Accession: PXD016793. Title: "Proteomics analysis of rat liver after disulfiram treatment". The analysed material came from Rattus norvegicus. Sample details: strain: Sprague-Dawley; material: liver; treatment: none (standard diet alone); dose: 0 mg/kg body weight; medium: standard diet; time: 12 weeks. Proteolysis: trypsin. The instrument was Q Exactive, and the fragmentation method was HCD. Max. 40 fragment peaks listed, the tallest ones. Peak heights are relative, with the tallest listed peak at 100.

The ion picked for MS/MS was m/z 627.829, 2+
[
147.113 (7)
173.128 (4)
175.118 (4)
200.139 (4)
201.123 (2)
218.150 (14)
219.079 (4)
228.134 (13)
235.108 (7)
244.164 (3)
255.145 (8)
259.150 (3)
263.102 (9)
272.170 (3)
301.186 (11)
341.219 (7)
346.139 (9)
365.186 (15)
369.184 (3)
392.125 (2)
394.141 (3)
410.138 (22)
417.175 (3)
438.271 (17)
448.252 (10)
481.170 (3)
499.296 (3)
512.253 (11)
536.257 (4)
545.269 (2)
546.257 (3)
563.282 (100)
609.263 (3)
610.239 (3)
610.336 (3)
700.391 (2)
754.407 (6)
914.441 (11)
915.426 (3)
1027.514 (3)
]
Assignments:
y1	147.113
y2	244.164
y4	438.271
y7	754.407
y9	1027.514
b3	228.134
b4	341.219
b9	914.441
a3	200.139
Leading candidate: GGLLC(+57.02)STQPPPK
Reliability: firm
PTMs: carbamidomethylation on C5; Calculated monoisotopic mass: 1253.6438 Da; Intensity explained: 20%; Bonds covered: 7 of 11; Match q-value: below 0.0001; Precursor neutral mass: 1253.643 Da; Order not shown by the fragments: G1-L3, S6-Q8